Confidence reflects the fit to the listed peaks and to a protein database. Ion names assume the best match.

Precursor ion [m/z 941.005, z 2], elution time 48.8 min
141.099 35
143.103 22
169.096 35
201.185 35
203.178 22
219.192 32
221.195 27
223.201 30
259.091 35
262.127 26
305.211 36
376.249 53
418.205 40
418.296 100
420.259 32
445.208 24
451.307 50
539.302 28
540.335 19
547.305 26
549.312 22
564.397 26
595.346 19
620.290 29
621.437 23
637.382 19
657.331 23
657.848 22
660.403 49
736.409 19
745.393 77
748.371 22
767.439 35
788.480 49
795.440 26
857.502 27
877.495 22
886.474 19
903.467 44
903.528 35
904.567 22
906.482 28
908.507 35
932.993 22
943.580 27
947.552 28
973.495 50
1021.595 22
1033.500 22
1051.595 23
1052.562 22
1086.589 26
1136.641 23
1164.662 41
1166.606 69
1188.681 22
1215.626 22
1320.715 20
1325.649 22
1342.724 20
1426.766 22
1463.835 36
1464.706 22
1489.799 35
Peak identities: {"y3 +ENR": 418.205, "y6 +VLD": 745.393, "y8 +LD": 973.495, "y9 +I": 1086.589, "b1 +[iTRAQ8plex]-A": 376.249, "b4 +YQQ": 795.440, "b5 +I": 908.507, "b6 +L": 1021.595, "b7 +D": 1136.641, "y11-NH3": 1325.649, "a4": 767.439, "tag ion": 305.211}
Sequence: [iTRAQ8plex]-AYQQILDVLDENR (near certain)
Chemical formula: C75[13C]7H133N22[15N]O27 | Monoisotopic mass: 1879.9946 Da | Matched intensity: 22% | Bond coverage: 6 of 12 | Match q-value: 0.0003 | Protein: Mitochondrial fission factor (MFF, A0ABI7ZZE7) | Position in protein: 238-250 | Taxon: Felis catus | Order not shown by the fragments: Y2-Q4, V8-D10, E11-R13

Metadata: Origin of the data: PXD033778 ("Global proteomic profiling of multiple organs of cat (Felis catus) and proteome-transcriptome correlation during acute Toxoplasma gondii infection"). This sample is of Felis catus origin. Conditions of this sample: time: 7 days post-infection. Proteolytic enzyme: trypsin. These spectra were measured on TripleTOF 5600.